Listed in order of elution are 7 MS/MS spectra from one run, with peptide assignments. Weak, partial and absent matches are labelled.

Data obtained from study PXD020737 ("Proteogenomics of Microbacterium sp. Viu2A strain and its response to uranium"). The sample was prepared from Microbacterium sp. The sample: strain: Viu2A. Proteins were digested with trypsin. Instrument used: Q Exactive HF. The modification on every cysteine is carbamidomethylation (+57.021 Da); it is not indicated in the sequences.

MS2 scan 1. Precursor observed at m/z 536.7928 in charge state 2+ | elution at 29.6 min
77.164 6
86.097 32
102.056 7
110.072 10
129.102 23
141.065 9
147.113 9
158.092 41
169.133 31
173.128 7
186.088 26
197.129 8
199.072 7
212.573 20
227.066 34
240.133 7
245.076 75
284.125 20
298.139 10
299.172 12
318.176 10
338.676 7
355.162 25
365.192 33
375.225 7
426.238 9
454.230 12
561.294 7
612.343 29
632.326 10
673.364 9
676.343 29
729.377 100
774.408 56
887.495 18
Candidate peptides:
- NALTGQGIGGGK | strong
Chemical formula: C44H77N15O16
Intensity explained: 31%
Precursor neutral mass: 1071.571 Da
Residues whose order the peaks leave open: N1-A2, G5-I8
Marked peaks:
mz,ion
86.097,imm L/I
129.102,y1-H2O
147.113,y1
158.092,a2
186.088,b2
299.172,b3
318.176,y4
673.364,y8
774.408,y9
887.495,y10

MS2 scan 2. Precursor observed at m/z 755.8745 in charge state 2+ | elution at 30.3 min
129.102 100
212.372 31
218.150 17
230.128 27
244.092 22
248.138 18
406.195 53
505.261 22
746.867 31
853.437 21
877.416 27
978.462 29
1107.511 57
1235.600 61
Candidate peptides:
- QFKETTGVDVSGDK | strong
Chemical formula: C64H103N17O25
Intensity explained: 77%
Precursor neutral mass: 1509.734 Da
Residues whose order the peaks leave open: Q1-F2, T6-D9, S11-K14
Marked peaks:
mz,ion
129.102,y1-H2O
248.138,a2
406.195,y4
505.261,y5
746.867,prec-H2O++
877.416,y9
978.462,y10
1107.511,y11
1235.600,y12

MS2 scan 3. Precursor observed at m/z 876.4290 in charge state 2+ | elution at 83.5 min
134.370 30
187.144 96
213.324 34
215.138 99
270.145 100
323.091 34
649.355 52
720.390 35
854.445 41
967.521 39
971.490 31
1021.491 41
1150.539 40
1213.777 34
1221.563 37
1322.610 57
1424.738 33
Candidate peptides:
- TSVAATAEDWATTAAASK | strong
Chemical formula: C74H118N20O29
Intensity explained: 43%
Precursor neutral mass: 1750.843 Da
Residues whose order the peaks leave open: T1-A5, D9-W10, T12-K18
Marked peaks:
mz,ion
270.145,b3-H2O
649.355,y7
720.390,y8
1021.491,y10
1150.539,y11
1221.563,y12
1322.610,y13

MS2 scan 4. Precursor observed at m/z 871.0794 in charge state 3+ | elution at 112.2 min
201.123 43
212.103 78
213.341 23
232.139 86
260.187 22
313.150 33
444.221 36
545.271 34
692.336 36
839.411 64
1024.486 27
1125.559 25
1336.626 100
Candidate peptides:
- DLTTGTTLDDEIPNTGGAFFTPDGR | strong
Chemical formula: C112H171N29O43
Intensity explained: 88%
Precursor neutral mass: 2610.216 Da
Residues whose order the peaks leave open: D1-I12, P13-T15, G16-A18, P22-D23, G24-R25
Marked peaks:
mz,ion
201.123,a2
212.103,PN internal
232.139,y2
313.150,PNT internal
444.221,y4
545.271,y5
692.336,y6
839.411,y7
1024.486,y10
1336.626,y13

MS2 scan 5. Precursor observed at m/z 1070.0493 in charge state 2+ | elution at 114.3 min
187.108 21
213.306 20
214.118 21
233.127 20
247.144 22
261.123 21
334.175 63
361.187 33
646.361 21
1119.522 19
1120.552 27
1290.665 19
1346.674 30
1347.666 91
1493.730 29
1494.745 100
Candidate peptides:
- SVFVNVFGGITACDAVANGIK | weak
Precursor neutral mass: 2138.084 Da
Marked peaks:
mz,ion
187.108,b2
334.175,b3
361.187,FVN internal
646.361,b6
1346.674,y14
1493.730,y15

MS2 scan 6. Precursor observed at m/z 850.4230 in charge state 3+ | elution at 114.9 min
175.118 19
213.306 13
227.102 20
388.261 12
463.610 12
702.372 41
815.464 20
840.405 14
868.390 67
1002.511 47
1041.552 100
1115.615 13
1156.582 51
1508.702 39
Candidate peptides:
- TDRYFNAPLSEVDPEIAEVLDR | strong
Chemical formula: C112H173N29O39
Intensity explained: 76%
Precursor neutral mass: 2548.247 Da
Residues whose order the peaks leave open: T1-A7, P8-V12, P14-E15, A17-D21
Marked peaks:
mz,ion
175.118,y1
227.102,PE internal
702.372,y6
815.464,y7
868.390,b7
1041.552,y9
1156.582,y10
1508.702,b13

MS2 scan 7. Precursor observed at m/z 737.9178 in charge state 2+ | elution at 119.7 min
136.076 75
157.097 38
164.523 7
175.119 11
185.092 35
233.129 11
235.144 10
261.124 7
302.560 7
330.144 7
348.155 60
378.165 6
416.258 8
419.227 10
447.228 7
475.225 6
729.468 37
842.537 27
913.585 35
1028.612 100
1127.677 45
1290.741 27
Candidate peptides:
- SPYVDALSLLQLR | very strong
Chemical formula: C67H111N17O20
Intensity explained: 95%
Precursor neutral mass: 1473.821 Da
Residues whose order the peaks leave open: S1-P2, S8-L10, Q11-L12
Marked peaks:
mz,ion
136.076,imm Y
157.097,a2
175.119,y1
185.092,b2
233.129,PY-CO internal
261.124,PY internal
330.144,b3-H2O
348.155,b3
378.165,YVD internal
416.258,y3
419.227,a4
447.228,b4
729.468,y6
842.537,y7
913.585,y8
1028.612,y9
1127.677,y10
1290.741,y11